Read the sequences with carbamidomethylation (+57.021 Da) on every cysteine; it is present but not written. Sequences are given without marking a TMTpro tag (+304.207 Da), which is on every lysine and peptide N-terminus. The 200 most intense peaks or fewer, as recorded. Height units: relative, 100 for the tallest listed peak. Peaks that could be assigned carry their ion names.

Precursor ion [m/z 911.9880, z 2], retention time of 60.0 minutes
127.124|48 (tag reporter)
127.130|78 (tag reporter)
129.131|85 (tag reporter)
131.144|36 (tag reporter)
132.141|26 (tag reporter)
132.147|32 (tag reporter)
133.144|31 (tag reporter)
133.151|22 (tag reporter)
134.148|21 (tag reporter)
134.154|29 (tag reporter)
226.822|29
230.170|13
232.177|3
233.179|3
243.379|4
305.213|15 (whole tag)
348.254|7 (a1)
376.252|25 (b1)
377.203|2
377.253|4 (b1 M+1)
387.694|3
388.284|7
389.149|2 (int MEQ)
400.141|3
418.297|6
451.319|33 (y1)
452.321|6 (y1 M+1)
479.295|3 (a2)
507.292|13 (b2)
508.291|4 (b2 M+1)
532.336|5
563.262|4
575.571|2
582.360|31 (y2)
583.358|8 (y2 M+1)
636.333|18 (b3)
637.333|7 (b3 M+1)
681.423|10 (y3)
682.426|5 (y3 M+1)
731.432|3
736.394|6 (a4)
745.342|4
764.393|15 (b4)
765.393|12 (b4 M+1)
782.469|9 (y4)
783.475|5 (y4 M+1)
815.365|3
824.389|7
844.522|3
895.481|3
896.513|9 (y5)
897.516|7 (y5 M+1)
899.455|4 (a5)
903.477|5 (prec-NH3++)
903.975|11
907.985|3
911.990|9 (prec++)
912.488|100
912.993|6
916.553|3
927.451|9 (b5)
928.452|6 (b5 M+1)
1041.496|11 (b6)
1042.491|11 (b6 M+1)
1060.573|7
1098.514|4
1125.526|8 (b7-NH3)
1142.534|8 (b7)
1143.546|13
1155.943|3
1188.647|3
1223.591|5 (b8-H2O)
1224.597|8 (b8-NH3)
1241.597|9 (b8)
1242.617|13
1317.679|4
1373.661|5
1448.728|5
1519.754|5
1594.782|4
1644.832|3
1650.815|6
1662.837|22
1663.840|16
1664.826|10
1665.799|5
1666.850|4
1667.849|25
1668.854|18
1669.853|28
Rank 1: AMEQYNTVMK (prob. 99%)
Modified residues: only the fixed ones
Precursor error: +0.0 ppm
Intensity explained: 63%
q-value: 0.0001
Protein match: Uncharacterized protein (Bd0225, Q6MR73)
Neutral mass: 1821.961 Da

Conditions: Source organism: Bdellovibrio bacteriovorus HD100. Conditions of this sample: strain: HD100 and K-12 MG1655; material: cell pellet; genotype: wild type; medium: Ca/HEPES buffer. Digestion enzyme: trypsin. The experiment used Orbitrap Fusion Lumos as its mass spectrometer.